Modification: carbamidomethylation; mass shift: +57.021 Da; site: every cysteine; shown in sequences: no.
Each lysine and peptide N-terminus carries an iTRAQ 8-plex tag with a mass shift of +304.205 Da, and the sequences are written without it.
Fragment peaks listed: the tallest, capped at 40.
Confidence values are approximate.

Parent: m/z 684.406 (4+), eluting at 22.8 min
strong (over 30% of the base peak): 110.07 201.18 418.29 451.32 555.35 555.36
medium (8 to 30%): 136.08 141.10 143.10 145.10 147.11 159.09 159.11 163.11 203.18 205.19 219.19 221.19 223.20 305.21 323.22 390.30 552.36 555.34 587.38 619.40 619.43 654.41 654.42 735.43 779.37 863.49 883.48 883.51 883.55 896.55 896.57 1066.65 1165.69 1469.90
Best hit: LHVIELGAQPGKPSFTK
Probability: 99%
Explained intensity: 45%
Order not fixed by the main ion series: I4-E5, L6-G7, A8-Q9, P10-K12, P13-F15
Fragment matches: y1 = 451.32, y2 = 552.36, y5 = 883.51, y8 = 1469.90, b1 = 418.29, b2 = 555.35, b3 = 654.42, b5 = 896.55, b7 = 1066.65, a1 = 390.30, internal-PGK = 587.38, imm(H) = 110.07, intact tag = 305.21

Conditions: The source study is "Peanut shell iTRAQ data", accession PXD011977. The sample is from Arachis hypogaea. Conditions of this sample: run type: fraction series; material: shell; extract: high-pH reversed-phase peptide fraction; itraq channels: mixed treatment conditions. The proteins underwent trypsin digestion. MS/MS acquired on TripleTOF 5600.